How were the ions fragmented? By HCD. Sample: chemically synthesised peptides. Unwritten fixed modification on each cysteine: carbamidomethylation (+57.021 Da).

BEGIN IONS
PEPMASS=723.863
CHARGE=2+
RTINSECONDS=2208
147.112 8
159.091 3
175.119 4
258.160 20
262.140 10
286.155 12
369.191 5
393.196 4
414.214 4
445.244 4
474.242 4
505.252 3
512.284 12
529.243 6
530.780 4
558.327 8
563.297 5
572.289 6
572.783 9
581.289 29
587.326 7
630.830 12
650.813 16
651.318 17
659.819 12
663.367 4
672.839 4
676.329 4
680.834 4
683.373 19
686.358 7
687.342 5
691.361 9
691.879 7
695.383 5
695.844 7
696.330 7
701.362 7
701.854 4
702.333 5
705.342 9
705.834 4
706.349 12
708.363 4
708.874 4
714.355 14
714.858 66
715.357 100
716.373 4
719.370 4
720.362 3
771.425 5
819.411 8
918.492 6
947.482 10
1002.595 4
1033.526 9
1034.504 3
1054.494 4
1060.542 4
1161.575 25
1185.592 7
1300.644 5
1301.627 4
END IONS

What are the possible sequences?
WVQDFMKHLDK
Assignment confidence: 99%

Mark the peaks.
147.112 y1, 262.140 y2, 512.284 y4, 771.425 y6, 918.492 y7, 1033.526 y8, 1161.575 y9, 581.289 y9++, 630.830 y10++, 286.155 b2, 414.214 b3, 529.243 b4, 1185.592 b9, 650.813 b10++, 572.289 y9-H2O++, 572.783 y9-NH3++, 1054.494 b8-H2O, 258.160 a2, 714.858 parent-H2O++, 715.357 parent-NH3++, 159.091 immonium W, 651.318 b10++ iso1

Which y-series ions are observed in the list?
y1, y2, y4, y6, y7, y8, y9 and y10.

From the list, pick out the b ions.
b2, b3, b4, b9 and b10.

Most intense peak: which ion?
At m/z 715.357: parent-NH3++, corresponding to the whole peptide after loss of ammonia.

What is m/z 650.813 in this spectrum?
At m/z 650.813: b10++, corresponding to the first 10 residues (WVQDFMKHLD), charge 2+.